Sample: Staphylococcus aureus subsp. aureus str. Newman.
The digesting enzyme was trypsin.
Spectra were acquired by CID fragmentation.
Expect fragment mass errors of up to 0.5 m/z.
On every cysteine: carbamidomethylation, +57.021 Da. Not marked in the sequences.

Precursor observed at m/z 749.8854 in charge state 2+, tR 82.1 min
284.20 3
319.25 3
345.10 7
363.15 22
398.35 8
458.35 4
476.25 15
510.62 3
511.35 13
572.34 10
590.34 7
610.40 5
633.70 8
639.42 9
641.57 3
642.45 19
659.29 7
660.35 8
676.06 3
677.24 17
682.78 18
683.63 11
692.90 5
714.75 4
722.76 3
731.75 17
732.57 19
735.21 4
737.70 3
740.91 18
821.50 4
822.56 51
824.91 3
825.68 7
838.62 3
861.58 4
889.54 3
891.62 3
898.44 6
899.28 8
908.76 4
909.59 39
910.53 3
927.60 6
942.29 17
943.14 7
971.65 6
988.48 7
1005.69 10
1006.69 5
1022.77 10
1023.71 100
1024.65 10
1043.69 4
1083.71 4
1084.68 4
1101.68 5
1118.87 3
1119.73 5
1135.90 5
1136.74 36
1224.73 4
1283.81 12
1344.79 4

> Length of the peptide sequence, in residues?
Residue count: 13.

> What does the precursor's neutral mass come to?
A neutral mass of 1497.756 Da follows from (m/z − 1.00728) × 2.

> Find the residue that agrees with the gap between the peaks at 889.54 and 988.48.
Difference 98.94, in line with valine (V) (residue mass 99.07).

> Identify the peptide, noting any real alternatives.
1) NTFINSPDVLNEK(+8) (99%)

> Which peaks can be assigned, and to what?
y2 284.20, b3 363.15, y3 398.35, b4-18 458.35, b4 476.25, y4 511.35, b5-18 572.34, b5 590.34, y5 610.40, y11^2+ 642.45, b6-17 660.35, precursor-18^2+ 740.91, y7 822.56, a8 861.58, b8 889.54, y8-18 891.62, y8 909.59, y8 isotope 910.53, b9-17 971.65, b9 988.48, y9-18 1005.69, y9 1023.71, y9 isotope 1024.65, b10-18 1083.71, b10 1101.68, y10-17 1119.73, y10 1136.74, y11 1283.81, b12 1344.79

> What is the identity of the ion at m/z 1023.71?
m/z 1023.71 = y9; the last 9 residues (NSPDVLNEK), charge 1+.

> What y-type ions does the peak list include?
y2, y3, y4, y5, y7, y8, y9, y10 and y11.

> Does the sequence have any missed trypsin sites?
Missed cleavages: none.

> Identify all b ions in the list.
b3, b4, b5, b8, b9, b10 and b12.